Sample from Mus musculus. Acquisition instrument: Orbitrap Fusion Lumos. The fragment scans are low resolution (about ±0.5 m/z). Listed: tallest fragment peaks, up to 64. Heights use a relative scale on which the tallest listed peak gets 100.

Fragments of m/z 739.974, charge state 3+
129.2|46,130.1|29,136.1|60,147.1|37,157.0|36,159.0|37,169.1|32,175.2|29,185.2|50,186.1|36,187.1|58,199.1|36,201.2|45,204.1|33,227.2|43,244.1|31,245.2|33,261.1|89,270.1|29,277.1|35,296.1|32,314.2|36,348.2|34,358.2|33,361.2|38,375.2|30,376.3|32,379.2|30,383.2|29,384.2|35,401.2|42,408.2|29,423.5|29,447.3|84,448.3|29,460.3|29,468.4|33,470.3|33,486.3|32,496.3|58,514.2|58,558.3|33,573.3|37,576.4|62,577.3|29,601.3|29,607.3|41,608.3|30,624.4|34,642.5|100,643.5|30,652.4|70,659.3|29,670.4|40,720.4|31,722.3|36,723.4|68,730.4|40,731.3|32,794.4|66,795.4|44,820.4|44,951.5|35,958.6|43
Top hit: SPESLSS[Phospho]PAMEDLAM[Oxidation]EWGGK
P(correct): 95%
Calculated mass: 2216.9007 Da
Bond coverage: 11 of 19
Source protein: Microtubule-associated protein 1A (Map1a, Q9QYR6)
Position in protein: 1310-1329
Order taken from the database: S1-P2, S7-L13, M15-E16
Matched peaks:
* 129.2 = y1-H2O
* 147.1 = y1
* 157.0 = a2
* 159.0 = imm. W
* 185.2 = b2
* 204.1 = y2
* 261.1 = y3
* 314.2 = b3
* 383.2 = b4-H2O
* 401.2 = b4
* 447.3 = y4
* 448.3 = y4 13C
* 514.2 = b5
* 576.4 = y5 or y10^2
* 601.3 = b6
* 670.4 = b7-H3PO4
* 723.4 = y6
* 794.4 = y7
* 795.4 = y7 13C